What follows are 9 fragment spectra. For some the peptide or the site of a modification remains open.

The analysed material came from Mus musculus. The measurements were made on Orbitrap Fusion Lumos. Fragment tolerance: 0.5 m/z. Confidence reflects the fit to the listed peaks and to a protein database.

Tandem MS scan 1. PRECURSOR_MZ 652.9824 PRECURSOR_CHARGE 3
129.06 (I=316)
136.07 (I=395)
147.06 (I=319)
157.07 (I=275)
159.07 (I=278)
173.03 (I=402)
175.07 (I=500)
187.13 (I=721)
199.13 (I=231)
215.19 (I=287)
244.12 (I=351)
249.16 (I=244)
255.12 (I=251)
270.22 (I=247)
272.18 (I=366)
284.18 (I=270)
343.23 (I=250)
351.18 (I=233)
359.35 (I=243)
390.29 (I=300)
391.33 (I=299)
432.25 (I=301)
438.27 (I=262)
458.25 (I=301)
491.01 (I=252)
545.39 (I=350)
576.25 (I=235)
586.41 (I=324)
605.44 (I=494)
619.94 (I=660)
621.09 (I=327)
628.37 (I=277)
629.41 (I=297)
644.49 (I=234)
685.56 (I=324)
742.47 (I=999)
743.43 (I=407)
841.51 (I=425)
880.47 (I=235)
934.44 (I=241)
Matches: unknown

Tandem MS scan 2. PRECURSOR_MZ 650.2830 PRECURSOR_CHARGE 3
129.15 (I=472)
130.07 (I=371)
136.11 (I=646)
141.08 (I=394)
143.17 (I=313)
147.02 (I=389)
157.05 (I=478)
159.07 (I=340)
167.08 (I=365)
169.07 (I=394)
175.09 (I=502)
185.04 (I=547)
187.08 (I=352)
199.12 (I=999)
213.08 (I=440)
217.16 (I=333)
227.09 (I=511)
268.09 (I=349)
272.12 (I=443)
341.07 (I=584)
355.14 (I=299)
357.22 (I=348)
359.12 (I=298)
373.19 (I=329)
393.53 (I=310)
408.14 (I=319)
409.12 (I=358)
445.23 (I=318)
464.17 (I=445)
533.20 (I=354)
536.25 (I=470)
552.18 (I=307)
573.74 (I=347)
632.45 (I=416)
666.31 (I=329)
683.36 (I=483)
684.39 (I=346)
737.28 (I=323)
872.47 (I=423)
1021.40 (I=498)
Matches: no reliable match

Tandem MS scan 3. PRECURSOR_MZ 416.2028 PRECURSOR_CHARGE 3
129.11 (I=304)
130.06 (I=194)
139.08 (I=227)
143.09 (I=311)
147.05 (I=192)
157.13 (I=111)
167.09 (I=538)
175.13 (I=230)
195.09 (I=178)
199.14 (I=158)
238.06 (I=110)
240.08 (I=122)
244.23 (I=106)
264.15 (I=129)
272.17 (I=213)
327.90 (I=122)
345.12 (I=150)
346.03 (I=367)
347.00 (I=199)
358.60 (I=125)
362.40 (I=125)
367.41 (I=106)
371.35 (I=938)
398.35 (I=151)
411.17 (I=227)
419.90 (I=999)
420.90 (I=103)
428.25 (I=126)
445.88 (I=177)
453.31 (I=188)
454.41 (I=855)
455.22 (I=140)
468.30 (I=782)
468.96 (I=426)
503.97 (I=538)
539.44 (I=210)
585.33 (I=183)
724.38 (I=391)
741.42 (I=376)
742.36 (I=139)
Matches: {"AAVS[Phospho]PPSERPR": "99%"}
PTMs: phosphorylation on S4 | Precursor mass error: -0.1 ppm | Explained intensity: 43% | Bond coverage: 7 of 10 | Order not fixed by the main ion series: V3-S4, P6-S7
Peak assignments: 419.90 [y7++], 371.35 [y6++], 454.41 [y8-H3PO4++], 741.42 [y6], 346.03 [b7++], 143.09 [b2], 175.13 [y1], 272.17 [y2], 539.44 [y10-H3PO4++ or y4-H2O], 742.36 [y6 isotope], 428.25 [y3], 157.13 [y1-H2O]

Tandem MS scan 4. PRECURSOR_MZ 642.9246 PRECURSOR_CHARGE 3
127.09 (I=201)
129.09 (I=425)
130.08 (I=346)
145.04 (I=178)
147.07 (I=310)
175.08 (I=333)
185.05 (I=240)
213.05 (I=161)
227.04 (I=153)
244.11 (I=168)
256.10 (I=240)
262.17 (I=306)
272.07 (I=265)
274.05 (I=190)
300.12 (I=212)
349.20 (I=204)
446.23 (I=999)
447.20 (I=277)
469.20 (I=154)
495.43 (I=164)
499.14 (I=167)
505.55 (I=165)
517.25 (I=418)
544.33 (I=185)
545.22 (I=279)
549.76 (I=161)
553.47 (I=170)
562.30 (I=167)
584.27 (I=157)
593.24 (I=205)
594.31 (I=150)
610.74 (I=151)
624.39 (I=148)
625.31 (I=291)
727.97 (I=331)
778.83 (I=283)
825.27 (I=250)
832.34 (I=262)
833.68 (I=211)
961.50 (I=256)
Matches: {"GSETGS[Phospho]ETHESDLAPSDK": "45%", "GSETGSET[Phospho]HESDLAPSDK": "40%", "GSET[Phospho]GSETHESDLAPSDK": "5%"}
The peaks do not settle the modification site.
Peak assignments for the leading candidate: 446.23 [y4], 129.09 [y1-H2O], 517.25 [y5], 175.08 [y3++], 727.97 [y14-H3PO4++], 147.07 [y1], 262.17 [y2], 447.20 [y4 isotope], 832.34 [y8], 961.50 [y9], 256.10 [b3-H2O], 300.12 [b6++], 833.68 [b16++], 349.20 [y3], 127.09 [b2-H2O], 274.05 [b3], 145.04 [b2], 244.11 [y2-H2O], 549.76 [y10++]

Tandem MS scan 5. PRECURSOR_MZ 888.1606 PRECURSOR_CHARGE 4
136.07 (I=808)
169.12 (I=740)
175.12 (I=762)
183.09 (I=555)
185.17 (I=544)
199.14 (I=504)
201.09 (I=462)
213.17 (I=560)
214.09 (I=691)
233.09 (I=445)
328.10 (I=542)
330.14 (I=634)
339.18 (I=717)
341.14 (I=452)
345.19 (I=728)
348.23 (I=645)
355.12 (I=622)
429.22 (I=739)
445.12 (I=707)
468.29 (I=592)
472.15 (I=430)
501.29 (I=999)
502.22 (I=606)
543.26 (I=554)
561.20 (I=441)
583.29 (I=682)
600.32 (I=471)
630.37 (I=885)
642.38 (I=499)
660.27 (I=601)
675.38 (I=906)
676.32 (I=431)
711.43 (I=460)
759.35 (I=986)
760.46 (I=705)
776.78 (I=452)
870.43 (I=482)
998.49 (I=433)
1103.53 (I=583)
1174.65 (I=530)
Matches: unidentified

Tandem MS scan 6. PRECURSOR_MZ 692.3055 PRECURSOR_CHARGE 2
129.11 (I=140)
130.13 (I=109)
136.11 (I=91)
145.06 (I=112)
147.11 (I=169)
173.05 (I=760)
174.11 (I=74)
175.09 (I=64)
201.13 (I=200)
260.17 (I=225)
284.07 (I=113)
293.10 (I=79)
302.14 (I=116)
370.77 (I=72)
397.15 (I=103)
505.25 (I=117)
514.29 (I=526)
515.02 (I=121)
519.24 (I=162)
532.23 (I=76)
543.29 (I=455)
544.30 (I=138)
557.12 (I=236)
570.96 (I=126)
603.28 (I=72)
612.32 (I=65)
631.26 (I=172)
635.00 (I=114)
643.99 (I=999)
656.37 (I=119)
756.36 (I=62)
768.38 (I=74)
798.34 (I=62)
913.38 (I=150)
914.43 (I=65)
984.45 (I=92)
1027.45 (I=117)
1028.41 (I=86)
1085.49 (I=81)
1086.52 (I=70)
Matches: {"SITADGES[Phospho]PPTTK": "95%"}
PTMs: phosphorylation on S8 | Precursor mass error: -0.2 ppm | Explained intensity: 41% | Bond coverage: 4 of 12 | Order not fixed by the main ion series: S1-I2, A4-S8, P9-T12
Peak assignments: 173.05 [a2], 543.29 [y5], 201.13 [b2], 147.11 [y1], 913.38 [y9-H3PO4], 129.11 [y1-H2O], 544.30 [y5 isotope], 656.37 [b7-H2O], 302.14 [b3], 284.07 [b3-H2O], 984.45 [y10-H3PO4], 1085.49 [y11-H3PO4], 1086.52 [y11-H3PO4 isotope], 612.32 [y6-H3PO4], 914.43 [y9-H3PO4 isotope], 798.34 [y8-H3PO4]

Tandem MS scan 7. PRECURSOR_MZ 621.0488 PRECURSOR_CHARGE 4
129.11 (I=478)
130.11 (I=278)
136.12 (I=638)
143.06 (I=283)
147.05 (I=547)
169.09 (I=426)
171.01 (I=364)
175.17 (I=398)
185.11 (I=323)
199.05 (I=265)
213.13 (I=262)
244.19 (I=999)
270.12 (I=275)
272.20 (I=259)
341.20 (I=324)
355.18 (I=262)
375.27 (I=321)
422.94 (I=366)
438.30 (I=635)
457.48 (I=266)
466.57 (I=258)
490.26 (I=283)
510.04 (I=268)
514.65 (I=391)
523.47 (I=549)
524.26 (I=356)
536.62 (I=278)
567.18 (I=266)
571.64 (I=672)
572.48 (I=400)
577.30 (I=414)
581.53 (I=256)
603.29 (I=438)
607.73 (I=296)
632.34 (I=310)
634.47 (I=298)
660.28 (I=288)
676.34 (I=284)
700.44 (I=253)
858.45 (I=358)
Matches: no reliable match

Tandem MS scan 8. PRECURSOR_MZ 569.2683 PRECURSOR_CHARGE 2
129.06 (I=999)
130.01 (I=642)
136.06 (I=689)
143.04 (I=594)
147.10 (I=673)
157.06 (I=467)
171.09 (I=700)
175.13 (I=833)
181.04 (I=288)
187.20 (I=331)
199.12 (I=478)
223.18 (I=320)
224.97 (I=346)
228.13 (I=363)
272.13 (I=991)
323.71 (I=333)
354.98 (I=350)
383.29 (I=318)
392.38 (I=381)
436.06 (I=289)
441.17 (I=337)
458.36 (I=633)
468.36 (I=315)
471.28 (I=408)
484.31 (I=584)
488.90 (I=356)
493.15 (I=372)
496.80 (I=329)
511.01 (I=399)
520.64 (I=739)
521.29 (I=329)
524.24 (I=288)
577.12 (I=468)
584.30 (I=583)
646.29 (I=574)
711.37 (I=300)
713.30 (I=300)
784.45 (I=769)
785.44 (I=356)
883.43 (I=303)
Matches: {"VGVAEGS[Phospho]PVSR": "98%"}
PTMs: phosphorylation on S7 | Precursor mass error: -0.6 ppm | Explained intensity: 33% | Bond coverage: 3 of 10 | Order not fixed by the main ion series: V1-G2, V3-S7, P8-S10
Peak assignments: 129.06 [a2], 175.13 [y1], 784.45 [y8-H3PO4], 520.64 [p-H3PO4++], 458.36 [y4], 584.30 [y6-H3PO4], 157.06 [b2], 228.13 [a3], 785.44 [y8-H3PO4 isotope], 883.43 [y9-H3PO4], 713.30 [y7-H3PO4]

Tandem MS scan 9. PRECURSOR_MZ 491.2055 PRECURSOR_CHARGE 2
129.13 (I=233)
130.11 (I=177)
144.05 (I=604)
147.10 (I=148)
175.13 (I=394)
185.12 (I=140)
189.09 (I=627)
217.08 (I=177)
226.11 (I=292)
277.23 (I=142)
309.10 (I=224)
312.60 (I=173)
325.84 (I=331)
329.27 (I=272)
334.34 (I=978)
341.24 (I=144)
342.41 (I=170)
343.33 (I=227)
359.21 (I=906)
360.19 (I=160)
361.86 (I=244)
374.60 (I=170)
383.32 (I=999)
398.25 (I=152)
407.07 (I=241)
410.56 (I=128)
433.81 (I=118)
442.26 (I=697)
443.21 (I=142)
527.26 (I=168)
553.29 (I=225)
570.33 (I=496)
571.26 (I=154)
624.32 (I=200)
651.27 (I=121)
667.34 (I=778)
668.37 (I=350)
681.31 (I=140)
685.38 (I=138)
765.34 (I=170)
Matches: {"DTPQT[Phospho]PSR": "75%", "DT[Phospho]PQTPSR": "20%"}
The peaks do not settle the modification site.
Peak assignments for the leading candidate: 383.32 [y6++], 334.34 [y6-H3PO4++], 359.21 [y3], 667.34 [y6-H3PO4], 189.09 [a2], 570.33 [y5-H3PO4], 175.13 [y1], 217.08 [b2], 765.34 [y6], 360.19 [y3 isotope], 571.26 [y5-H3PO4 isotope], 341.24 [y3-H2O], 651.27 [y5-NH3], 433.81 [y7++]